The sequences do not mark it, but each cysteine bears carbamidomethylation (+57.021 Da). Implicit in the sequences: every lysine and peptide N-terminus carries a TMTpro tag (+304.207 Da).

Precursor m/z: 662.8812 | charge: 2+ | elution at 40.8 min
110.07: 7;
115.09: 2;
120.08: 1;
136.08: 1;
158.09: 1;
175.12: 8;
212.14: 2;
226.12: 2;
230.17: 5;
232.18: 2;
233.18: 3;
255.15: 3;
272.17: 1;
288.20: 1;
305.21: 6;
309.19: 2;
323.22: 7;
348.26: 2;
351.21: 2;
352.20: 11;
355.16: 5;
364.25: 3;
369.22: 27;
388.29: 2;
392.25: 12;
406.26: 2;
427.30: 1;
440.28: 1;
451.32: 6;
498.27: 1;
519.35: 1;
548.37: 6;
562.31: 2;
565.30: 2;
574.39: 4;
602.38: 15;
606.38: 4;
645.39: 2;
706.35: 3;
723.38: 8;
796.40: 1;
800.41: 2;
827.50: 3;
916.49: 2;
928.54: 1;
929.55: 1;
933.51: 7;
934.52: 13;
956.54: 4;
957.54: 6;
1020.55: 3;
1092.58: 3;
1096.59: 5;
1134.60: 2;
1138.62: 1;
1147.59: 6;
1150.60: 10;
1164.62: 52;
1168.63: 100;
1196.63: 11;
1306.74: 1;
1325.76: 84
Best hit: SPLPQEPPR
Estimated probability: 99%
Calculated monoisotopic mass: 1323.7471 Da; Mass error: +0.5 ppm; Share of listed intensity explained: 26%; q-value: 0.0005; Observed mass: 1323.748 Da; Order not fixed by the main ion series: P2-L3, P4-Q5
Interpreted peaks: y3 (369.22) | b3 (602.38) | b1 (392.25) | y3-NH3 (352.20) | y1 (175.12) | y6 (723.38) | y8 (933.51) | cleaved tag (305.21) | PQE internal (355.16) | b6 (956.54) | a3 (574.39) | y6-NH3 (706.35) | y2-NH3 (255.15) | b5 (827.50) | a1 (364.25) | y3-H2O (351.21) | y8-NH3 (916.49) | PLPQE internal (565.30) | a6 isotope (929.55) | y2 (272.17) | a6 (928.54) | y4 (498.27) | y1-NH3 (158.09)

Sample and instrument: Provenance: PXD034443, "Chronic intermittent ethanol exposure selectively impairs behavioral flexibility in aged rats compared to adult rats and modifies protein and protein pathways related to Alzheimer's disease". The biological material was derived from Rattus norvegicus. Conditions of this sample: material: hippocampus; time: aged (70 weeks old at start); tmt mix: ethanol gavage and water gavage rats; fraction: 21. Digestion protease: trypsin. Measured on Q Exactive HF.